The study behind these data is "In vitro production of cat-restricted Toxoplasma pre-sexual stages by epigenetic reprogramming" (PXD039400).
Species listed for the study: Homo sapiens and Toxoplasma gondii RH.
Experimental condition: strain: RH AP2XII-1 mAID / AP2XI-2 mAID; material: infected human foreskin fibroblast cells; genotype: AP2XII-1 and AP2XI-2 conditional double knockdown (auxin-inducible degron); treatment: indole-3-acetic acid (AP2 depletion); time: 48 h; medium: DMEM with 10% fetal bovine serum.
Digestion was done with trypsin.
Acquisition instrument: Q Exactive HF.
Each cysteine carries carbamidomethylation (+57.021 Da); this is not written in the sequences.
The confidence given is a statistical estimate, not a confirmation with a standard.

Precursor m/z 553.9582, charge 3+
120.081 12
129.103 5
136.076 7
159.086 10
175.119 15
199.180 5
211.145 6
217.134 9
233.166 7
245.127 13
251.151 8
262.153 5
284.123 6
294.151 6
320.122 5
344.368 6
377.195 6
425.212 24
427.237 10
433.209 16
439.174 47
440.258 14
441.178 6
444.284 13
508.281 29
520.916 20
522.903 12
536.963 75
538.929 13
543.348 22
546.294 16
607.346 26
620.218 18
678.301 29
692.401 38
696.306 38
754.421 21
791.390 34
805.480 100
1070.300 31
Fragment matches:
ion	m/z
imm(F)	120.081
y1-H2O	129.103
y2	294.151
b3	439.174
y4-CH4SO	444.284
y4	508.281
y5-CH4SO	543.348
y10-NH3++	546.294
y5	607.346
b6-H2O	678.301
b6	696.306
y6	754.421
b7-H2O	791.390
Candidate peptides: {"DWHLGSIPFVTLM(+15.99)K": "90%"}
Modified residues: oxidation on M13
Formula: C78H118N18O20S
Precursor mass error: +2.2 ppm
Intensity explained: 38%
Backbone bonds with an ion: 6 of 13
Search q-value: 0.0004
Precursor neutral mass: 1658.853 Da
Order taken from the database: D1-H3, L4-S6, I7-P8, T11-L12, M13-K14